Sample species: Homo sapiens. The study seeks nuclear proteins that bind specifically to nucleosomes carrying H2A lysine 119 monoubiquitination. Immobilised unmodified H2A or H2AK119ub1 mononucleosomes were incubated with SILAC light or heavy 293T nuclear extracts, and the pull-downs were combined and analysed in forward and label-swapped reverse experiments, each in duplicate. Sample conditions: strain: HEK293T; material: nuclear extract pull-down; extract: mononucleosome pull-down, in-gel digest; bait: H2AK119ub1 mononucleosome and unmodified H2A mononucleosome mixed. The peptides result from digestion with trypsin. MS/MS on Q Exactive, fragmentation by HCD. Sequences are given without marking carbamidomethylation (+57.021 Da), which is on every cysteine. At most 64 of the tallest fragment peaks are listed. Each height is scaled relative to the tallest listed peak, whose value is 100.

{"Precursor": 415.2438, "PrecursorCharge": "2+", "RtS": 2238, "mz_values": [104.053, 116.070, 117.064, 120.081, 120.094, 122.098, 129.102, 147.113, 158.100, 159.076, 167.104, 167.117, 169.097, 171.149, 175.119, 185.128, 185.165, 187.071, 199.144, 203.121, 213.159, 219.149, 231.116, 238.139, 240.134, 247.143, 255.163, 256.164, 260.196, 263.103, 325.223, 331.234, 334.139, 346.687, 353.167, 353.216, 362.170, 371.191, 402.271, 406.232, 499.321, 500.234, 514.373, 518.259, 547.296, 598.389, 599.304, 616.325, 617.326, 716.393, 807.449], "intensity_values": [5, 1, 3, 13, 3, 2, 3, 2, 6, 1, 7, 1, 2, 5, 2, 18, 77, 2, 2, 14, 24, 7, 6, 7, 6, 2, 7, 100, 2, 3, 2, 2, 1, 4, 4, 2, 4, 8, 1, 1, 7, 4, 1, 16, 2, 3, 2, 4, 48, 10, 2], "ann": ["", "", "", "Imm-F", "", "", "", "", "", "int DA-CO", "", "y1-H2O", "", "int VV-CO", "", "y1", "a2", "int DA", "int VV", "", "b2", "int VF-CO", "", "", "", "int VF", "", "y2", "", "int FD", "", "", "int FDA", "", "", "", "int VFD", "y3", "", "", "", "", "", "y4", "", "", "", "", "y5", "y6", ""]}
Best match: LVVFDAR(+10) - 99%
Mods: a heavy SILAC label on R7
Molecular formula: C32[13C]6H62N6[15N]4O10
Precursor error: -0.3 ppm
Explained intensity: 74%
Bond coverage: 6 of 6
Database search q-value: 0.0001
Protein match: DNA-directed RNA polymerases I, II, and III subunit RPABC4 (POLR2K, P53803)
Protein positions: 52-58
Taxon: Homo sapiens
Precursor neutral mass: 828.473 Da
Order not fixed by the main ion series: none